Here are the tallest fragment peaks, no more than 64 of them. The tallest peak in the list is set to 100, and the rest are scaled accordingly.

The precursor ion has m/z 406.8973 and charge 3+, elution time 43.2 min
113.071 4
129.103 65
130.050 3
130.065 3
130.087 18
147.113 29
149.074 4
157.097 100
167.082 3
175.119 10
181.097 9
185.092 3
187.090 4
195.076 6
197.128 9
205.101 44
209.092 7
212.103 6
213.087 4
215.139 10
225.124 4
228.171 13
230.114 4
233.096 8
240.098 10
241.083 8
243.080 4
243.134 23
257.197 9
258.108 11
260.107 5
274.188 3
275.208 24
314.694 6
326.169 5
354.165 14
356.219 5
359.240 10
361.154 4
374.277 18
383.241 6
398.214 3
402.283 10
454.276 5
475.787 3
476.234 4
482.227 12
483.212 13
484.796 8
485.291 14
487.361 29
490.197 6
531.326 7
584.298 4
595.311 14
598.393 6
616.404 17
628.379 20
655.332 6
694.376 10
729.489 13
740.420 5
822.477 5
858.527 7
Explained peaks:
ion	m/z
y1 +K	147.11
y2 +K	275.21
y3 +V	374.28
y4 +L	487.36
y5 +E	616.40
y6 +L	729.49
y7 +E	858.53
b2 +TM	233.10
b3 +Q	361.15
b4 +E	490.20
y1-H2O	129.10
y1-NH3	130.09
y2-H2O	257.20
y5-H2O	598.39
y8-H2O^2+	484.80
a2	205.10
internal LEL	356.22
Peptide: TMQELELVKK
Reliability: secure
Mods: none | Theoretical neutral mass: 1217.6690 Da | Precursor mass error: +0.9 ppm | Matched intensity: 41% | Source protein: GRIP and coiled-coil domain-containing protein 2 (GCC2, Q8IWJ2) | Protein positions: 1141-1150 | Species: Homo sapiens | Neutral mass: 1217.670 Da | Order not fixed by the main ion series: T1-M2

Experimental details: Derived from Homo sapiens. Proteins were subjected to digestion with trypsin. Fragmentation technique: HCD.